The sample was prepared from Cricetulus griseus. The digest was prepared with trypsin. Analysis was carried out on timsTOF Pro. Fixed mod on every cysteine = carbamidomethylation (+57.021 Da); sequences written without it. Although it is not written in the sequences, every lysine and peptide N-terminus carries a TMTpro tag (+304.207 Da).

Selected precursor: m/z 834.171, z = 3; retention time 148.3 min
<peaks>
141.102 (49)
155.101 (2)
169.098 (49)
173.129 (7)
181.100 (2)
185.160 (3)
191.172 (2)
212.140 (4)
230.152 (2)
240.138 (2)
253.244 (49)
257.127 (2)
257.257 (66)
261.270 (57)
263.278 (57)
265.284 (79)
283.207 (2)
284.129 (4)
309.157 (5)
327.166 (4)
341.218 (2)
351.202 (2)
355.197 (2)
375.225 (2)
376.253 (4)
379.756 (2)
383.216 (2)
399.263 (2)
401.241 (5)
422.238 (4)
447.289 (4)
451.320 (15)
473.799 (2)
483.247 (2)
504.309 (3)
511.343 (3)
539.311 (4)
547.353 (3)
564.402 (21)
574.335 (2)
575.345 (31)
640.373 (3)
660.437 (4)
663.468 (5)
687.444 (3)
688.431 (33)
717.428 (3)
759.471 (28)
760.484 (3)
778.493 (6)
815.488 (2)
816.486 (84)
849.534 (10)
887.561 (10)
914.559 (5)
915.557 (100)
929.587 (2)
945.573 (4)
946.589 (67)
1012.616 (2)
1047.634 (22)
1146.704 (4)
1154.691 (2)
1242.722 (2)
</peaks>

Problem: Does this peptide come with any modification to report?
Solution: Negative.

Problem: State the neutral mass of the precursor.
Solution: 2499.491 Da, which is the difference m/z − 1.00728 multiplied by 3.

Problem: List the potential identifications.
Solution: AAGAIAGVPAASLVTPADVIK
Assignment confidence: secure
Other possibilities: none found

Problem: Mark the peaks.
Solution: 451.320 -> y_1 +K; 564.402 -> y_2 +I; 663.468 -> y_3 +V; 778.493 -> y_4 +D; 849.534 -> y_5 +A; 946.589 -> y_6 +P; 473.799 -> y_6++; 1047.634 -> y_7 +T; 1146.704 -> y_8 +V; 376.253 -> b_1 +A; 447.289 -> b_2 +A; 504.309 -> b_3 +G; 575.345 -> b_4 +A; 688.431 -> b_5 +I; 759.471 -> b_6 +A; 816.486 -> b_7 +G; 915.557 -> b_8 +V; 1012.616 -> b_9 +P; 1154.691 -> b_11 +AA; 760.484 -> y_4-H2O; 547.353 -> a_4; 660.437 -> a_5; 887.561 -> a_8; 141.102 -> int(PA-CO); 169.098 -> int(PA); 327.166 -> int(PAAS); 341.218 -> int(IAGV); 401.241 -> int(SLVT)

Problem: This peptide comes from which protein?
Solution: Calcium-binding mitochondrial carrier protein Aralar1 isoform X2 (Slc25a12, A0A8C2LM56), residues 523 to 543; it is shared, with other genes numbering 1.

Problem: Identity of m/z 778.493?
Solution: m/z 778.493 is due to y_4, that is, the last 4 residues (DVIK), charge 1+.